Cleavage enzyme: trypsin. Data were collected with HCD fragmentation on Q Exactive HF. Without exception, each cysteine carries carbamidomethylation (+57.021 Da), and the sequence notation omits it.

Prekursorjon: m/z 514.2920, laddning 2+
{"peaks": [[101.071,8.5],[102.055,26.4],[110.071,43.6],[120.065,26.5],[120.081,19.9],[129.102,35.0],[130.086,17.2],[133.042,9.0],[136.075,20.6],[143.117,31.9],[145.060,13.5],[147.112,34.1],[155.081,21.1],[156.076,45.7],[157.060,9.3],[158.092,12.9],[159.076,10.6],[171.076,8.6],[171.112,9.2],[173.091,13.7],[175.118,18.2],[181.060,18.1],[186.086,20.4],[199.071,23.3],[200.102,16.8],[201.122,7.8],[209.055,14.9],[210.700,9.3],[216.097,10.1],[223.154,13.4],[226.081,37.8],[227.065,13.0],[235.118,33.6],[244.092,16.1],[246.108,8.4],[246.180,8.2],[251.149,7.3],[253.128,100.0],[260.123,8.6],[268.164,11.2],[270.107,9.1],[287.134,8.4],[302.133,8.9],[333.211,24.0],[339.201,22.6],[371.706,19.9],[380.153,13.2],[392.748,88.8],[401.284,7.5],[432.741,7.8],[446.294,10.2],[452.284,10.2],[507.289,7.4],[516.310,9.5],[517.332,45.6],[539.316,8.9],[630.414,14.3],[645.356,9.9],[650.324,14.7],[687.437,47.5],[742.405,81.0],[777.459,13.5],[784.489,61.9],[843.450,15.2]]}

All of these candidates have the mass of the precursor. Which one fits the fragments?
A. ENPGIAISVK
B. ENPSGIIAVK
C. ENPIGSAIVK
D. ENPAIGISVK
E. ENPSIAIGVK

A (ENPGIAISVK). The number of matched b and y ions is 10 for A, 6 for B, 7 for C, 8 for D and 6 for E.

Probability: 0.99
Peak assignments: 102.055: a1+, 129.102: y1-H2O+, 130.086: y1-NH3+, 147.112: y1+, 216.097: a2+, 226.081: b2-H2O+, 227.065: b2-NH3+, 244.092: b2+, 246.180: y2+, 268.164: internal PGI, 333.211: y3+, 339.201: internal PGIA, 380.153: b4-H2O+, 392.748: y8++, 446.294: y4+, 452.284: internal PGIAI, 517.332: y5+, 539.316: internal PGIAIS, 630.414: y6+, 687.437: y7+, 784.489: y8+